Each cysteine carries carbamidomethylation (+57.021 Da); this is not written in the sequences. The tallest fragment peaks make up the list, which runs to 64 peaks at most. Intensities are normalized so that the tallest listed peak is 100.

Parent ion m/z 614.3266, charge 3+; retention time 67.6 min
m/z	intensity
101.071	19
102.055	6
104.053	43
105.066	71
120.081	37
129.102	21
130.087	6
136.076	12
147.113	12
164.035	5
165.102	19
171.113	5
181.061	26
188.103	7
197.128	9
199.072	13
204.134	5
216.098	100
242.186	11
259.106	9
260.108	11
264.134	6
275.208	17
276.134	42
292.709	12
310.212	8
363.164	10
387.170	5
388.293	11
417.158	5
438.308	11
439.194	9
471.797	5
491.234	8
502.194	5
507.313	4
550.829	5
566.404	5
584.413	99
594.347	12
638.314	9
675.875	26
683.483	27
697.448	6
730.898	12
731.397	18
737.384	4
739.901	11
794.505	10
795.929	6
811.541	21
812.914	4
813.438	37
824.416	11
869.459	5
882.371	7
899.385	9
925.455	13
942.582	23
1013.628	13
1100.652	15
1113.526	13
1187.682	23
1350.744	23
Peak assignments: 147.113 y1 +K, 275.208 y2 +K, 388.293 y3 +L, 584.413 y5 +PV, 292.709 y5 2+, 683.483 y6 +V, 811.541 y7 +Q, 942.582 y8 +M, 471.797 y8 2+, 1013.628 y9 +A, 507.313 y9 2+, 1100.652 y10 +S, 550.829 y10 2+, 1187.682 y11 +S, 594.347 y11 2+, 1350.744 y12 +Y, 675.875 y12 2+, 739.901 y13 2+ +Q, 813.438 y14 2+ +F, 216.098 b2 +SQ, 363.164 b3 +F, 899.385 b8, 129.102 y1-H2O, 130.087 y1-NH3, 794.505 y7-NH3, 730.898 y13-H2O 2+, 731.397 y13-NH3 2+, 199.072 b2-NH3, 882.371 b8-NH3, 188.103 a2, 197.128 internal-VP, 242.186 internal-LK, 260.108 internal-MQ, 276.134 internal-QF, 310.212 internal-PVL, 438.308 internal-PVLK, 101.071 Imm-Q, 104.053 Imm-M, 120.081 Imm-F, 136.076 Imm-Y
Peptide candidates:
  SQFQYSSAMQVPVLKK | secure
Chemical formula: C83H133N21O24S
Calculated mass: 1839.9553 Da
Mass error: +1.4 ppm
Intensity explained: 76%
Bonds covered: 13 of 15
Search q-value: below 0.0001
Precursor neutral mass: 1839.958 Da
Stretches of unproven order: S1-Q2, P12-V13
Likely interfering peptide: IGMTSVFSAEGK (2+, m/z 613.81): 171.113 b2, 204.134 y2, 638.314 y6, 737.384 y7, 824.416 y8, 1113.526 y11

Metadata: Proteolysis was carried out with trypsin. For these measurements the instrument was Orbitrap Exploris 480 and fragmentation was done by HCD.